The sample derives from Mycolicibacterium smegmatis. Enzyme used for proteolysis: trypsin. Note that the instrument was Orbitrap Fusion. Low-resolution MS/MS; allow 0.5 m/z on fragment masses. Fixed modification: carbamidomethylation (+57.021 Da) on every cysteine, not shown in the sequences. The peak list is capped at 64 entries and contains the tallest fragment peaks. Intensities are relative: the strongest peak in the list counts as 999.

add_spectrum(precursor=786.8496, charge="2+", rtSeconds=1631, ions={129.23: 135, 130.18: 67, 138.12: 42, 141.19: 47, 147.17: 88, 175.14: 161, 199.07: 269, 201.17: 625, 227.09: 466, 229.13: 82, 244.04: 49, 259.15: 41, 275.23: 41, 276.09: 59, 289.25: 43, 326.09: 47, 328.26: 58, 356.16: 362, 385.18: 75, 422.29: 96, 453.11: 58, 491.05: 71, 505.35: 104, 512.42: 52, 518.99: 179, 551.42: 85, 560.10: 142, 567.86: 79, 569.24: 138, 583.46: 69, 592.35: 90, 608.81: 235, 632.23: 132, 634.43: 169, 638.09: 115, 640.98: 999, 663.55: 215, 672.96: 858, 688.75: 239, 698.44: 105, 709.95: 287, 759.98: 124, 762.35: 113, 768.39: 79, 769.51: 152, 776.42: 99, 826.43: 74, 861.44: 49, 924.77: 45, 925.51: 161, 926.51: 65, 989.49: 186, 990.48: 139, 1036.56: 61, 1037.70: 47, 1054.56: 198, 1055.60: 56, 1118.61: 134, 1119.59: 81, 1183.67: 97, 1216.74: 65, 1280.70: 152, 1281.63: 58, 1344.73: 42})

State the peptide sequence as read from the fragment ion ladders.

The precursor ion (m/z 786.8496, charge 2+) has a neutral mass of 1571.685 Da.

y series, read from the C-terminus, beginning at water plus a proton (19.018):
y1 147.17: +128.15 = K/Q
y2 275.23: +128.06 = K/Q
y3 422.29: +147.06 = possibly F, or M(+15.99)
y4 569.24: +146.95 = possibly F, or M(+15.99)
y5 698.44: +129.20 = E
y6 826.43: +127.99 = K/Q
y7 989.49: +163.06 = Y
y8 1118.61: +129.12 = E
y10 1344.73: +226.12 = perhaps E + P, or L/I + L/I (order unknown)
End of the y ladder to MH+: 227.96 = perhaps D + L/I, or E + V, or M + P, or N + N (order unknown)

b ladder as read from the N-terminus, with a proton (1.007) as the base:
b2 229.13: +228.12 = perhaps D + L/I, or E + V, or M + P, or N + N (order unknown)
b3 326.09: +96.96 = P

b 326.09 plus y 1118.61 differs from the neutral mass plus two protons by 129.00 = E

Reading, N- to C-terminus: <gap 228.12>PEEY(K/Q)E<gap 146.95><gap 147.06>(K/Q)(K/Q) (unresolved stretches are given as masses).

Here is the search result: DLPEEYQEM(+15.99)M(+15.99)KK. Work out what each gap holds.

Gap 228.12 -> DL (228.111)
Gap 146.95 -> M(+15.99) (147.035)
Gap 147.06 -> M(+15.99) (147.035)
The whole peptide comes to 1571.685 Da, against 1571.685 measured.

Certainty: 99%
Labelled peaks:
672.96  y10^2+
201.17  a2
989.49  y7
560.10  y8^2+
990.48  y7 iso1
569.24  y4
129.23  y1-H2O
1118.61  y8
698.44  y5
422.29  y3
147.17  y1
229.13  b2
1119.59  y8 iso1
826.43  y6
326.09  b3
1344.73  y10
275.23  y2